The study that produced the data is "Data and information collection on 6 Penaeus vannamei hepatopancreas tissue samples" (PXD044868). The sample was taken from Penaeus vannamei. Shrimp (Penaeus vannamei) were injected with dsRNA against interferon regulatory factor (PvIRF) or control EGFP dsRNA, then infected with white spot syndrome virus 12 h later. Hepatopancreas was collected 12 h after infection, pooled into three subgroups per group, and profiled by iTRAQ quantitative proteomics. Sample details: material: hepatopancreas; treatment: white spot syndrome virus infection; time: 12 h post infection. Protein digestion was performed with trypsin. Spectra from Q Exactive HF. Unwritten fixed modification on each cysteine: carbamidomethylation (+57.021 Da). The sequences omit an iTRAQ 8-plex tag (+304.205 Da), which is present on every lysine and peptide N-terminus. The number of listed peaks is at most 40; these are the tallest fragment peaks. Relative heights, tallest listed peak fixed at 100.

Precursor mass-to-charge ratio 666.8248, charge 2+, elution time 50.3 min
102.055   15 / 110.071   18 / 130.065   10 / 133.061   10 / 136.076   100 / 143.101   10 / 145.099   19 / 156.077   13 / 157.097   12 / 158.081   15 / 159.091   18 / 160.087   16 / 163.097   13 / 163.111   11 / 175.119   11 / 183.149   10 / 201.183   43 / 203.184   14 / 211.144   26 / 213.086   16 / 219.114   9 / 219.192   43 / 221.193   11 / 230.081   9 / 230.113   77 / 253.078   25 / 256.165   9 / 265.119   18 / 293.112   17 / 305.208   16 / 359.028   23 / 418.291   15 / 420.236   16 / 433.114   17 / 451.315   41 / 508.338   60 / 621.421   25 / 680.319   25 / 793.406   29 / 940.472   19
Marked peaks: y1 at 133.061, y2 at 230.113, b1 at 420.236, b3 at 680.319, b4 at 793.406, b5 at 940.472, y2-17 at 213.086, immonium E at 102.055, immonium Y at 136.076
Candidate: DMELFYPN
How sure: firm, 99%
Molecular formula: C54[13C]7H89N12[15N]O18S
Monoisotopic mass: 1331.6374 Da
Intensity explained: 34%
From protein: Valine--tRNA ligase (C7M84_003401, A0A423TN50)
Taxon: Penaeus vannamei
Precursor neutral mass: 1331.635 Da
Specificity: one end was not made by the enzyme
Order not shown by the fragments: M2-E3